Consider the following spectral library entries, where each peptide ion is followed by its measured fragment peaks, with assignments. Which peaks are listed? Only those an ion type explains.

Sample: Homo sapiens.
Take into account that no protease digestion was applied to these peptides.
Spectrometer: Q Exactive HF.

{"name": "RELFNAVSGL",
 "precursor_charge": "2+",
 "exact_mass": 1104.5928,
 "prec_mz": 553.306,
 "mz": [84.04,86.10,87.06,120.08,132.10,145.06,171.11,187.11,189.12,243.13,258.14,276.15,399.24,660.34,703.39,731.38,802.46,830.45],
 "i": [72,999,40,342,336,91,48,51,155,44,38,57,38,116,97,198,139,77],
 "ann": ["imm E-H2O","imm L/I","imm N","imm F","y1","SG internal","y2-H2O","VS internal","y2","EL internal","y3-H2O","y3","b3","b5","a6","b6","a7","b7"]}
How sure: very strong, 98%